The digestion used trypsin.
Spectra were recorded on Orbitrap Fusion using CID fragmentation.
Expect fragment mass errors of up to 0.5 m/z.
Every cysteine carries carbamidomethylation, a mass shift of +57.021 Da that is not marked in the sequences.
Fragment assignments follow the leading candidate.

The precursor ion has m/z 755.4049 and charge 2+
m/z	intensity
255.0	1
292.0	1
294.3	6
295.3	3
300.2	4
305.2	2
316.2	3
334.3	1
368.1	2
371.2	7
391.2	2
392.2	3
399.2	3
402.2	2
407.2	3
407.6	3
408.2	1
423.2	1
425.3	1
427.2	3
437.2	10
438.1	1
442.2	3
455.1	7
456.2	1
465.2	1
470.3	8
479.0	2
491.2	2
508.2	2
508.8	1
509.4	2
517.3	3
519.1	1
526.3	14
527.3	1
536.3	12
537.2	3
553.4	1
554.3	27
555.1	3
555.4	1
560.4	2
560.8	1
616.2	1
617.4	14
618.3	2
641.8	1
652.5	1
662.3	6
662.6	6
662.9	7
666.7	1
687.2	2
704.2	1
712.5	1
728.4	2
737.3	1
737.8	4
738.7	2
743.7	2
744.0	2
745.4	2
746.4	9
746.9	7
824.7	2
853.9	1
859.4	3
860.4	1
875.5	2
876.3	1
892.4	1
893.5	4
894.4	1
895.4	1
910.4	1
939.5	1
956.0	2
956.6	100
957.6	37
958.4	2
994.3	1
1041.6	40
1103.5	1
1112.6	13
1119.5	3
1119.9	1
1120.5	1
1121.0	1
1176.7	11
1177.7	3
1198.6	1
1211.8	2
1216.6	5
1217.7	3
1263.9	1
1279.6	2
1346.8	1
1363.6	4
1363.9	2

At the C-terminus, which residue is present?
Lysine, symbol K.

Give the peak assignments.
- 294.3: y(2)
- 407.2: y(3)
- 617.4: y(5)
- 859.4: y(7)
- 956.6: y(8)
- 479.0: y(8)^2+
- 560.4: y(9)^2+
- 1176.7: y(10)
- 662.6: y(11)^2+
- 554.3: b(5)
- 893.5: b(8)
- 1216.6: b(11)
- 1363.6: b(12)
- 316.2: b(3)-H2O
- 536.3: b(5)-H2O
- 526.3: a(5)
- 746.4: prec-H2O^2+
- 618.3: y(5) isotope
- 860.4: y(7) isotope
- 894.4: b(8) isotope
- 957.6: y(8) isotope
- 1177.7: y(10) isotope
- 1217.7: b(11) isotope

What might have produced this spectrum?
VSFGYPNQPILFK
ID confidence: 99%
Runners-up: none close

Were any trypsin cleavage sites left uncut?
Zero.

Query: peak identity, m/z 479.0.
The ion observed at m/z 479.0 is y(8)^2+. It represents the last 8 residues (PNQPILFK), charge 2+.